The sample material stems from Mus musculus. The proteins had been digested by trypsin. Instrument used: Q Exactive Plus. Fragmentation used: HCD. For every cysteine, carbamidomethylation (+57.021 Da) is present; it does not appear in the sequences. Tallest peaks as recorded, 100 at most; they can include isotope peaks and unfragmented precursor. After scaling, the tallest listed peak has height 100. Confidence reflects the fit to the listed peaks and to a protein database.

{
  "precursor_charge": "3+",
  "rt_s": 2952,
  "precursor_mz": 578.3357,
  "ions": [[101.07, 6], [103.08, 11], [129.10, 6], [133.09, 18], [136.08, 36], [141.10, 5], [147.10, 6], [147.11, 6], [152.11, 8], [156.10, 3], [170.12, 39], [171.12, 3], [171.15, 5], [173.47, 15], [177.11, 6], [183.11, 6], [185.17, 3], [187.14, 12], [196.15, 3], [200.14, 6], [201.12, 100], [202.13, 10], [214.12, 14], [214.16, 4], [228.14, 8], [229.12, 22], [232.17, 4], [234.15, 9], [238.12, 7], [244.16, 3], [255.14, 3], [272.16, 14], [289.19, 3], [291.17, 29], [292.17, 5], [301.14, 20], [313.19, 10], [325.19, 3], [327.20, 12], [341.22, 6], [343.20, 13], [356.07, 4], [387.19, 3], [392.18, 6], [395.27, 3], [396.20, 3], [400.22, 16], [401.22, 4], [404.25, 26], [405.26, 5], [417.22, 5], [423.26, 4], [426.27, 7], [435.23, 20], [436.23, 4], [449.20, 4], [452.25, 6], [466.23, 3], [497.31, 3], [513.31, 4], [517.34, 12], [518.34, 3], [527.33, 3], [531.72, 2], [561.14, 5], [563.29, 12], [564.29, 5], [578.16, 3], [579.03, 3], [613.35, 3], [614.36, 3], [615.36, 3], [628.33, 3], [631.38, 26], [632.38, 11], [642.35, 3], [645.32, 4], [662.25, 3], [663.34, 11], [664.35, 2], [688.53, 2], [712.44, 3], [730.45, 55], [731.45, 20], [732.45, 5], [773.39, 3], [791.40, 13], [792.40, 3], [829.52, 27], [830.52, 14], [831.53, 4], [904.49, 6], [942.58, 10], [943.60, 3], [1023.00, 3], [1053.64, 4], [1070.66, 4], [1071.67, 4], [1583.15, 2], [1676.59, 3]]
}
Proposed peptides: {"DLYGK(hib)QIVVNLLGSK": 0.90}
Explained intensity: 71%
Protein match: Synaptojanin-1 (Synj1, Q8CHC4)
Location: 291-305
Observed mass: 1731.985 Da
Order not fixed by the main ion series: D1-L2
Fragment ions:
147.11  y1
234.15  y2
291.17  y3
404.25  y4
517.34  y5
631.38  y6
730.45  y7
829.52  y8
1070.66  y10
229.12  b2
392.18  b3
449.20  b4
663.34  b5
791.40  b6
396.20  b6(2+)
129.10  y1-18
614.36  y6-17
712.44  y7-18
1053.64  y10-17
645.32  b5-18
773.39  b6-18
387.19  b6-18(2+)
201.12  a2
200.14  NL-28 internal
214.12  VN internal
228.14  NL internal
244.16  GK(hib)-28 internal
272.16  GK(hib) internal
313.19  VVN internal
327.20  VNL internal
341.22  QIV internal
343.20  K(hib)Q internal
400.22  GK(hib)Q internal
426.27  IVVN internal
435.23  YGK(hib) internal
563.29  YGK(hib)Q internal
101.07  Q immonium
136.08  Y immonium
202.13  a2 13C
292.17  y3 13C
401.22  GK(hib)Q internal 13C
405.26  y4 13C
436.23  YGK(hib) internal 13C
518.34  y5 13C
564.29  YGK(hib)Q internal 13C
632.38  y6 13C
664.35  b5 13C
731.45  y7 13C
732.45  y7 13C2
792.40  b6 13C
830.52  y8 13C
831.53  y8 13C2
1071.67  y10 13C